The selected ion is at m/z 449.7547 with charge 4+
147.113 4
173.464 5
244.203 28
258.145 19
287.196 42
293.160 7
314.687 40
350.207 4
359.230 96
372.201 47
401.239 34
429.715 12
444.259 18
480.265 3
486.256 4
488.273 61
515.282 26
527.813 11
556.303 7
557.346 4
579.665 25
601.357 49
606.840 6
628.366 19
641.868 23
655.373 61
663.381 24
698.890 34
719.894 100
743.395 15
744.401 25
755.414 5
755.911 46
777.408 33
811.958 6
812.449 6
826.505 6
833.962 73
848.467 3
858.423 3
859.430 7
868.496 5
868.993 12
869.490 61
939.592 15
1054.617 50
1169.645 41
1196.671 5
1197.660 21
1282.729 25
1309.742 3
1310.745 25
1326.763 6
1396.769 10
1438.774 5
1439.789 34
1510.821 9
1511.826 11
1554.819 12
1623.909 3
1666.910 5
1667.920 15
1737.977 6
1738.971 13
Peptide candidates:
1) ILDEIKPLDDLNNRK (prob. 99%)
Monoisotopic mass: 1794.9840 Da | Precursor mass error: +3.2 ppm | Intensity explained: 83% | Bond coverage: 12 of 14 | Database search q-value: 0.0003 | Source protein: Sodium channel protein type 1 subunit alpha (Scn1a, A2APX8) | Protein positions: 1044-1058 | Organism: Mus musculus | Measured neutral mass: 1794.990 Da | Residues the ladder does not order: K6-P7
Peak identities:
147.113 4 y1
173.464 5 ?
244.203 28 c2
258.145 19 z4^2
287.196 42 z2
293.160 7 ?
314.687 40 z5^2
350.207 4 ?
359.230 96 c3
372.201 47 z6^2
401.239 34 z3
429.715 12 z7^2
444.259 18 ?
480.265 3 z12^3
486.256 4 z8^2
488.273 61 c4
515.282 26 z4
527.813 11 c9^2
556.303 7 ?
557.346 4 ?
579.665 25 ?
601.357 49 c5
606.840 6 ?
628.366 19 z5
641.868 23 c11^2
655.373 61 z11^2
663.381 24 ?
698.890 34 c12^2
719.894 100 z12^2
743.395 15 z6
744.401 25 z6+H
755.414 5 ?
755.911 46 c13^2
777.408 33 z13^2
811.958 6 ?
812.449 6 ?
826.505 6 c7
833.962 73 c14^2
848.467 3 ?
858.423 3 z7
859.430 7 z7+H
868.496 5 ?
868.993 12 ?
869.490 61 ?
939.592 15 c8
1054.617 50 c9
1169.645 41 c10
1196.671 5 ?
1197.660 21 z10+H
1282.729 25 c11
1309.742 3 z11
1310.745 25 z11+H
1326.763 6 ?
1396.769 10 c12
1438.774 5 z12
1439.789 34 z12+H
1510.821 9 c13
1511.826 11 c13 iso1
1554.819 12 z13+H
1623.909 3 ?
1666.910 5 c14
1667.920 15 ?
1737.977 6 ?
1738.971 13 ?

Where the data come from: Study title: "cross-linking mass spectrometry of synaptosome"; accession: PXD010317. Derived from Mus musculus. Sample conditions: run type: fraction series; strain: C57BL/6; material: cerebellum; extract: synaptosome fraction; treatment: DSSO cross-linking; fraction: SCX fraction 18. Proteolysis: trypsin. Which instrument and fragmentation? LTQ Orbitrap Elite and ETD.